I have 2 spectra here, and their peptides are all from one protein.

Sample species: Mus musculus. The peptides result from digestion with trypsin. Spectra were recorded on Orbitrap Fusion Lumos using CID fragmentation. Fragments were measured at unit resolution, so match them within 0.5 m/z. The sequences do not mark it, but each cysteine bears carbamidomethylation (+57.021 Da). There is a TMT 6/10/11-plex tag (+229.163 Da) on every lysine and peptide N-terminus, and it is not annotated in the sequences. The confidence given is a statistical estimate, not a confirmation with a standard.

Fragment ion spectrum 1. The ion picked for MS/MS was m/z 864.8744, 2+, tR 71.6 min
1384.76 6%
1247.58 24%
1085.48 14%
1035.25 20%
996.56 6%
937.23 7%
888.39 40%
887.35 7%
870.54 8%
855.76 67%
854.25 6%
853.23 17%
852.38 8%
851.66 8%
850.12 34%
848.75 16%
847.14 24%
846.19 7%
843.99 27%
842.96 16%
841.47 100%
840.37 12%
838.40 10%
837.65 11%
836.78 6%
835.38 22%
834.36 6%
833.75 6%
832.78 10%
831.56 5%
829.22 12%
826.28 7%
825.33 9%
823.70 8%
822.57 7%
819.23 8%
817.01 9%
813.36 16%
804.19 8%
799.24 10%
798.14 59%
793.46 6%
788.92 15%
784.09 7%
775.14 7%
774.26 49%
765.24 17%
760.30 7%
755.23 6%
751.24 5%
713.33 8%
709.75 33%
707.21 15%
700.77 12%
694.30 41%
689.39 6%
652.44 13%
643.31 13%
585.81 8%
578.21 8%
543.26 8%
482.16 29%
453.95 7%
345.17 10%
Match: DHPDFPFW(diox)DEY
Certainty: 90%
Labelled peaks: 345.17 b1, 482.16 b2, 652.44 b8(2+), 694.30 b4, 709.75 b9(2+), 774.26 b10(2+), 813.36 a5, 841.47 b5, 855.76 parent-18(2+), 888.39 y6, 1035.25 y7, 1085.48 b7, 1247.58 y9

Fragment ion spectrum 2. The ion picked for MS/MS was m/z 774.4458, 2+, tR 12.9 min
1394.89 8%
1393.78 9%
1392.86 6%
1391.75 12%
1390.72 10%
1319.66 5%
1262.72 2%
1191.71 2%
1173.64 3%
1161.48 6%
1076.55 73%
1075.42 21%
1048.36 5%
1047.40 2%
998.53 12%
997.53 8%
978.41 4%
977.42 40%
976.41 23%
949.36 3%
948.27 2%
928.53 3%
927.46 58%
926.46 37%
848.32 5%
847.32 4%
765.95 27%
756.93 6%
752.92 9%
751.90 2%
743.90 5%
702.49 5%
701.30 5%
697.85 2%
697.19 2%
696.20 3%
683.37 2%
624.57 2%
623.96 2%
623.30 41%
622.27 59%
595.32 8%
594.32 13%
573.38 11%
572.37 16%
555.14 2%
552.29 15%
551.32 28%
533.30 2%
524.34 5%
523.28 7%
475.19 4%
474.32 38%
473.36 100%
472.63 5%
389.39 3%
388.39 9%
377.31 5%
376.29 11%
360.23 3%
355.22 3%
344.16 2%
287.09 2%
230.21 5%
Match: GTYAPQEVPK
Certainty: 99%
Labelled peaks: 287.09 b1, 360.23 a2, 376.29 y1, 388.39 b2, 389.39 b2 M+1, 473.36 y2, 474.32 y2 M+1, 523.28 a3, 533.30 b3-18, 551.32 b3, 572.37 y3, 594.32 a4, 622.27 b4, 683.37 y4-18, 847.32 b6, 926.46 y6, 976.41 b7, 997.53 y7, 1075.42 b8

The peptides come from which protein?
Estradiol 17 beta-dehydrogenase 5 (Akr1c6, P70694).

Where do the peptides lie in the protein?
GTYAPQEVPK (22-31), DHPDFPFWDEY (313-323).

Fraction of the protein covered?
A total of 21 of 323 residues (7%).